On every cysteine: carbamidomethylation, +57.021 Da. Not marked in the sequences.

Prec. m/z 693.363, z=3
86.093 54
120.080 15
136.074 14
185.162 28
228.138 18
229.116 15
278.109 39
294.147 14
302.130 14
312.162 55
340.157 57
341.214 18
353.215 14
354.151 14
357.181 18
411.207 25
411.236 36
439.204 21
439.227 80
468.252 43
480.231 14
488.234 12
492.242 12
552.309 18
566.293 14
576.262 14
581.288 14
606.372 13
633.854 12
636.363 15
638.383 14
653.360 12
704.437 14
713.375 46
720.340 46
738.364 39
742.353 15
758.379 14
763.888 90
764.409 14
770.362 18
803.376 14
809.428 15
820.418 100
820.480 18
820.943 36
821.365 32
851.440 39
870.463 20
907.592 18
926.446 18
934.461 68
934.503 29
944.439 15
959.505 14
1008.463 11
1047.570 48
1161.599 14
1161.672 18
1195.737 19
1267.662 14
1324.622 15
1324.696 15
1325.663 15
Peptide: [-17.0265]-QDIVLTTYNILTHDYGTK (very high, 99%)
Chemical formula: C94H144N22O31
Bond coverage: 10 of 17
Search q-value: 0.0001
From protein: Helicase-like transcription factor (HLTF, Q14527)
Residues: 524-541
Protein's organism: Homo sapiens
Observed mass: 2077.067 Da
Stretches of unproven order: Q1-I3, T7-Y8, H13-D14, Y15-K18
Fragment assignments:
  468.252 y4
  720.340 y6
  821.365 y7
  934.461 y8
  1047.570 y9
  1161.599 y10
  581.288 y10(2+)
  713.375 y12(2+)
  763.888 y13(2+)
  820.418 y14(2+)
  340.157 b3
  439.227 b4
  552.309 b5
  653.360 b6
  803.376 y7-H2O
  312.162 a3
  86.093 imm. L/I
  136.074 imm. Y

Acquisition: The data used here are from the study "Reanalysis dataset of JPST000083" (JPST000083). The sample comes from Homo sapiens. Proteolytic enzyme: trypsin. The instrument in this experiment was TripleTOF 5600.